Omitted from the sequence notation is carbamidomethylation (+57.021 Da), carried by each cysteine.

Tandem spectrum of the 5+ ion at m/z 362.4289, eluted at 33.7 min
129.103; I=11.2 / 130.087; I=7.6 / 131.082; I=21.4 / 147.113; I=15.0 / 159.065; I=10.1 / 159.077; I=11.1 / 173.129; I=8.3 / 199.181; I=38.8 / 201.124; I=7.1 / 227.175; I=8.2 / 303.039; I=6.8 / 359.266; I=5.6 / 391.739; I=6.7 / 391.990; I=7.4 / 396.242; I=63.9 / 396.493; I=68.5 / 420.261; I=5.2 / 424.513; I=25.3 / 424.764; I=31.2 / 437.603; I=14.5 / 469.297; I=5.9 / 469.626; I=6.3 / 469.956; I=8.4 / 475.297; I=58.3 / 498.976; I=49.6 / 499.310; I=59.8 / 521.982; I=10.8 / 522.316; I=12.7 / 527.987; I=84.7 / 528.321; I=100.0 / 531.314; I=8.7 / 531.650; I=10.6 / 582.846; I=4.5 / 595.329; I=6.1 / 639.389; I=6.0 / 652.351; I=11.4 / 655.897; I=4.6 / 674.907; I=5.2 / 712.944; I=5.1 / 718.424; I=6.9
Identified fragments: y1 147.113, y3 359.266, y11^2 655.897, y11^3 437.603, y12^3 475.297, y13^3 498.976, y14^3 527.987, b2 227.175, y1-H2O 129.103, y1-NH3 130.087, a2 199.181, y13^3 isotope 499.310, y14^3 isotope 528.321
Candidate sequences:
  LLSALIRHSKSKDVIK (prob. 0.90)
PTMs: none; Mass error: +2.1 ppm; From protein: Rap1 GTPase-GDP dissociation stimulator 1 (RAP1GDS1, P52306)

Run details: The sample comes from Homo sapiens. The proteins underwent trypsin digestion. Spectra were acquired by HCD fragmentation.